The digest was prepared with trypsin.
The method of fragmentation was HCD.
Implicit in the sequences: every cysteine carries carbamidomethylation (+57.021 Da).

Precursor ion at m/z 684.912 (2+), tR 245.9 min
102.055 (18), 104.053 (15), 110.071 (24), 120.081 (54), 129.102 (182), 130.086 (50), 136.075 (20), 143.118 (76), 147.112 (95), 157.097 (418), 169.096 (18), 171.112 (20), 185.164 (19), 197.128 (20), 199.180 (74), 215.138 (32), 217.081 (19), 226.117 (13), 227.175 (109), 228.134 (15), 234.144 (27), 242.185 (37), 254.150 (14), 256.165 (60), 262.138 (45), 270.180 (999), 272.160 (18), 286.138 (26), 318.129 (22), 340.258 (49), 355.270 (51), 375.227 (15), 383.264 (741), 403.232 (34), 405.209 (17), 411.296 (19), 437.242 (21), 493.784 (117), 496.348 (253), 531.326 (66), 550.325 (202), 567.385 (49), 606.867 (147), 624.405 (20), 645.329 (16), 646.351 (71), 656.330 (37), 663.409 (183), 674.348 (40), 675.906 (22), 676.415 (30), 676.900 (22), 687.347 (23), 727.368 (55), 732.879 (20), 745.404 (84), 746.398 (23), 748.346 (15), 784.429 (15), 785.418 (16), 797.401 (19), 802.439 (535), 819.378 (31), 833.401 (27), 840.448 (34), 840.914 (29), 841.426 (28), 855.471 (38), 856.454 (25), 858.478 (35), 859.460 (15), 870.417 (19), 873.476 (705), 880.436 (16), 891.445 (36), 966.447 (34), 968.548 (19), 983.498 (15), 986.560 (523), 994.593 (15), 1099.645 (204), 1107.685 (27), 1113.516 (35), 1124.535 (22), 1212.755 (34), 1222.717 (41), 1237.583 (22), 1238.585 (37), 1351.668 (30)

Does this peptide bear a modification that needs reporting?
Yes (carbamylation on the N-terminus).

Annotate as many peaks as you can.
129.102 is a1+, 130.086 is y1-NH3+, 147.112 is y1+, 157.097 is b1+, 199.180 is internal-LL-CO, 227.175 is internal-LL, 228.134 is internal-AGV, 242.185 is a2+, 262.138 is y2+, 270.180 is b2+, 340.258 is internal-LLL, 355.270 is a3+, 375.227 is y3+, 383.264 is b3+, 411.296 is internal-LLLA, 437.242 is y8++, 493.784 is y9++, 496.348 is b4+, 531.326 is y4+, 550.325 is y10++, 567.385 is b5+, 606.867 is y11++, 624.405 is b6+, 646.351 is y5+, 675.906 is precursor-H2O++, 784.429 is y7-H2O+, 785.418 is y7-NH3+, 802.439 is y7+, 855.471 is y8-H2O+, 856.454 is y8-NH3+, 873.476 is y8+, 968.548 is y9-H2O+, 986.560 is y9+, 994.593 is b9+, 1099.645 is y10+, 1107.685 is b10+, 1222.717 is b11+

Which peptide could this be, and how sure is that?
[Carbamyl]-LLLLAGVDRLDK
How sure: very high

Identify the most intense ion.
The m/z 270.180 peak is b2+, meaning the first 2 residues (LL), charge 1+.

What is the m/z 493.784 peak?
Identity of m/z 493.784: y9++ - the last 9 residues (LAGVDRLDK), charge 2+.

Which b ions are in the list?
b1, b2, b3, b4, b5, b6, b9, b10 and b11.